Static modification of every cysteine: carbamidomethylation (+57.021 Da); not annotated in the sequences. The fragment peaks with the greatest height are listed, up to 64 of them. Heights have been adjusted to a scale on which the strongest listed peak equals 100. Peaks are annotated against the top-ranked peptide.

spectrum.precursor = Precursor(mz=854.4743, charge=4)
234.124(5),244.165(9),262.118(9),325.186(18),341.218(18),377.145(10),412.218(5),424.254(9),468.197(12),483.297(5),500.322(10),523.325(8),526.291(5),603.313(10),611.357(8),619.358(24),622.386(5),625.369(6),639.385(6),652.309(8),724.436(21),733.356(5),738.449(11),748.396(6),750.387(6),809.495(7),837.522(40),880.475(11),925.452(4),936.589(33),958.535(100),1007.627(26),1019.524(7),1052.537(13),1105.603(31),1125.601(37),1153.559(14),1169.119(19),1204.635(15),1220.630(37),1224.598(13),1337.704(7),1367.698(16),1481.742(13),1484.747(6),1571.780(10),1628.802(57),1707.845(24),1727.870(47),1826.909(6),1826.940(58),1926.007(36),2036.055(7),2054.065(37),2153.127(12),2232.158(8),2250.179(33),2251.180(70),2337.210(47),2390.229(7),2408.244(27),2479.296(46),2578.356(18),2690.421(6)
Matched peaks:
* 244.165 = y2
* 325.186 = int. PVQ
* 412.218 = int. SPVQ
* 424.254 = int. PVQV
* 483.297 = b6
* 500.322 = y4
* 523.325 = int. PVQVV
* 611.357 = b8
* 724.436 = b9
* 837.522 = b10
* 880.475 = y7
* 936.589 = b11
* 1007.627 = b12
* 1125.601 = y21^2
* 1153.559 = y10
* 1169.119 = y22^2
* 1204.635 = y23^2
* 1224.598 = y11
* 1484.747 = y13
* 1571.780 = y14
* 1628.802 = y15
* 1727.870 = y16
* 1826.940 = y17
* 1926.007 = y18
* 2036.055 = y19-H2O
* 2054.065 = y19
* 2153.127 = y20
* 2232.158 = y21-H2O
* 2250.179 = y21
* 2251.180 = y21 13C
* 2337.210 = y22
* 2390.229 = y23-H2O
* 2408.244 = y23
* 2479.296 = y24
* 2578.356 = y25
Peptide candidates:
1. VVGGGLAGLLVAASPVQVVVGSFLAGTDHQDQKPK (confidence 99%)
PTMs: none | Formula: C153H252N42O46 | Calculated mass: 3413.8671 Da | Precursor error: +0.3 ppm | Share of listed intensity explained: 66% | Cleavages seen: 21 of 34 | Residues the ladder does not order: V1-L6, A7-G8, F23-L24, G26-D28, H29-D31, Q32-K33, P34-K35

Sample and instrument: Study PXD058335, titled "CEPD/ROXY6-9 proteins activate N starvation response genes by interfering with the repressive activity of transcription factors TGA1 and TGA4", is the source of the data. The origin of the sample is Arabidopsis thaliana. Sample conditions: strain: Col-0; material: root; treatment: biotin 150 µM, 1 h; extract: streptavidin pull-down of biotinylated proteins. The protease used was trypsin. Mass spectrometer: Q Exactive HF. Fragment peaks have been charge-reduced to 1+ wherever their charge could be determined.